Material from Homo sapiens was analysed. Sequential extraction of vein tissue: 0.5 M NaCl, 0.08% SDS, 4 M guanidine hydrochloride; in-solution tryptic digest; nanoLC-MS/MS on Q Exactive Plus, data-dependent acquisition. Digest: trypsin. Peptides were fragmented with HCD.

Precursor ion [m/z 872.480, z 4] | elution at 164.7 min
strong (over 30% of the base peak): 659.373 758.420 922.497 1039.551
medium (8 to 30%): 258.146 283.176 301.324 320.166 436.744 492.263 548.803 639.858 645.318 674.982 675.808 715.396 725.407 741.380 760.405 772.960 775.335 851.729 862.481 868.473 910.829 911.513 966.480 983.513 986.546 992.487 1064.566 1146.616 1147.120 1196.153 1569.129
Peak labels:
| m/z | ion |
|---|---|
| 258.146 | y2-NH3 |
| 283.176 | b2-NH3 |
| 492.263 | b8^2+ |
| 548.803 | b9^2+ |
| 639.858 | b11-H2O^2+ |
| 645.318 | b5 |
| 659.373 | y6 |
| 741.380 | b6-NH3 |
| 760.405 | y14^2+ |
| 862.481 | b15-NH3^2+ |
| 922.497 | y17^2+ |
| 966.480 | b8-NH3 |
| 983.513 | b8 |
| 986.546 | y9 |
| 1039.551 | y19^2+ |
| 1146.616 | y21^2+ |
| 1147.120 | y21^2+ M+1 |
| 1196.153 | y22^2+ |
Best match: (carb)-KKTDELPQLVTLPHPNLHGPEILDVPSTVQK - 0.90
Mods: carbamylation on the N-terminus
Explained intensity: 65%
Organism: Homo sapiens